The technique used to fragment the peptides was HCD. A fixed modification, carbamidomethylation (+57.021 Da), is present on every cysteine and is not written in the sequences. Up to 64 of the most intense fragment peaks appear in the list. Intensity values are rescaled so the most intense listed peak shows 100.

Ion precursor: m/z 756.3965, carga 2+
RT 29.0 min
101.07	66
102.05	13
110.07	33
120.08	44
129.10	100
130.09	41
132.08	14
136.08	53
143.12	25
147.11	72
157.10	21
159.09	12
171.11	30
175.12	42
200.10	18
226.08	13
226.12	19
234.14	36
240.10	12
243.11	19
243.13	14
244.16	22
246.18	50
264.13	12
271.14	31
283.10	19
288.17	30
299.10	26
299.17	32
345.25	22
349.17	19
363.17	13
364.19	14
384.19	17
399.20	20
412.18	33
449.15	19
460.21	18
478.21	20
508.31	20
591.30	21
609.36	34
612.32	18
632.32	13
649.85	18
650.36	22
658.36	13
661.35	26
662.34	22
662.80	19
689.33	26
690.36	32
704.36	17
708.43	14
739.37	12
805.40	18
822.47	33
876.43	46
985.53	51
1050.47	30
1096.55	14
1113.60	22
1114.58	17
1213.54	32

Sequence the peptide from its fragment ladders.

The uncharged mass of the precursor at m/z 756.3965 (2+) is 1510.778 Da.

Take water plus a proton (19.018) as the start and read the y series from the C-terminus:
y1 147.11: +128.09 = K
y2 246.18: +99.07 = V
y3 345.25: +99.07 = V
y4 508.31: +163.06 = Y
y5 609.36: +101.05 = T
y6 708.43: +99.07 = V
y7 822.47: +114.04 = N
y8 985.53: +163.06 = Y
y9 1113.60: +128.07 = Q
The last y ion falls 398.19 short of MH+, which corresponds to a gap, not read here

b series (read from the N-terminus; start 1.007, a proton):
b(n) 157.10: +156.09 = possibly R, or G + V (order not shown)
b(n) 271.14: +114.04 = N
b(n) 399.20: +128.06 = Q

Partial sequence: {156.09}NQQYNVTYVVK.

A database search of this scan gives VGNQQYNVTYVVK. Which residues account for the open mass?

156.09 Da is VG, whose residues add up to 156.090.
The peptide's calculated mass is 1510.778 Da.

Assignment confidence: confident, 99%
Ions assigned: 129.10 (a2) | 147.11 (y1) | 101.07 (Imm-Q) | 136.08 (Imm-Y) | 985.53 (y8) | 246.18 (y2) | 130.09 (y1-NH3) | 609.36 (y5) | 822.47 (y7) | 271.14 (b3) | 1113.60 (y9) | 345.25 (y3) | 157.10 (b2) | 399.20 (b4) | 508.31 (y4) | 612.32 (y10-H2O++) | 364.19 (int VTY) | 708.43 (y6)